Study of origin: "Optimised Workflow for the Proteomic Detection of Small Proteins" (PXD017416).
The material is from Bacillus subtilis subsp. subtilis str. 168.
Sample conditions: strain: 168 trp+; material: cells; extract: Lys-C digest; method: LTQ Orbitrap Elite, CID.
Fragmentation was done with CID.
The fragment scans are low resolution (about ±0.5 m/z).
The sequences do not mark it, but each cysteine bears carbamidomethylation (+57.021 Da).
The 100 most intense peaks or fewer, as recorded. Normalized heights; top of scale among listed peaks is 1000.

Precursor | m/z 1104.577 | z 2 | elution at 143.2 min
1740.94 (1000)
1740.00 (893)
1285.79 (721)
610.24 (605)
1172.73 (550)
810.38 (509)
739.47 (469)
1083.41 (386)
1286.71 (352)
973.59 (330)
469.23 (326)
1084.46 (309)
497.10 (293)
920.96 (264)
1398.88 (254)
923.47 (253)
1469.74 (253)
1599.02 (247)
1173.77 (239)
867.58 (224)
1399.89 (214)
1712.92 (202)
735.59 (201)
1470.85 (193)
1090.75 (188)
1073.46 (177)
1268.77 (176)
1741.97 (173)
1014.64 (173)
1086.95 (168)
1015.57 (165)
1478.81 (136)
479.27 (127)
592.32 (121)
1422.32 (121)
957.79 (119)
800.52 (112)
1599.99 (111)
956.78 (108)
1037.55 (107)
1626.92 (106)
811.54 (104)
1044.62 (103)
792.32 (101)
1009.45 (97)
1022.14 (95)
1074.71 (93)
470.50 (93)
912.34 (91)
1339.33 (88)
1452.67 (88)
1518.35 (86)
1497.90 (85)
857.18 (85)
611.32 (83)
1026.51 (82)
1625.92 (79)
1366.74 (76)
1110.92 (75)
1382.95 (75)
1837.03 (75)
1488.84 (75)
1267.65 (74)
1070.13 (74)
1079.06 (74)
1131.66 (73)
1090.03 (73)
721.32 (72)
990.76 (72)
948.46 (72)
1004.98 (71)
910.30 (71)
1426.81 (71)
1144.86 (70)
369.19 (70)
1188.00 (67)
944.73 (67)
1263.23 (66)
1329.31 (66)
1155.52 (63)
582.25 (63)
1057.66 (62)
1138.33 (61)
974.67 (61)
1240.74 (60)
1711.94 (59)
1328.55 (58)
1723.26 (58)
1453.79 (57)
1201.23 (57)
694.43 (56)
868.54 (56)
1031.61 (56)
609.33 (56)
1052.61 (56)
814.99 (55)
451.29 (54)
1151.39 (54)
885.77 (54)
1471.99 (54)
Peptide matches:
- (pyro)-QGAEQIEAILASFRQNPPQK: 99%
PTMs: cyclisation to pyroglutamate on the N-terminus
Elemental formula: C97H154N28O31
Calculated mass: 2207.1335 Da
Share of listed intensity explained: 62%
Protein match: Phosphoglucomutase (pgcA, P18159)
Protein positions: 467-486
Taxon: Bacillus subtilis
Neutral mass: 2207.139 Da
Order not fixed by the main ion series: Q1-E4, A11-S12, P18-K20
Identified fragments:
ion	m/z
b16 M+1	1740.94
b16	1740.00
y11	1285.79
b6	610.24
y10	1172.73
b8	810.38
b7	739.47
y11 M+1	1286.71
y4	469.23
b5	497.10
y16^2	920.96
y12	1398.88
b9	923.47
y13	1469.74
y14	1599.02
y10 M+1	1173.77
y7	867.58
y12 M+1	1399.89
y13^2	735.59
y13 M+1	1470.85
b11-17	1090.75
y11-17	1268.77
y8	1014.64
b5-18	479.27
b6-18	592.32
y14 M+1	1599.99
b8 M+1	811.54
b8-18	792.32
b14	1497.90
b6 M+1	611.32
b15	1625.92
b17	1837.03
y11-18	1267.65
b7-18	721.32
b4	369.19
a6	582.25
y6-17	694.43
y7 M+1	868.54
y4-18	451.29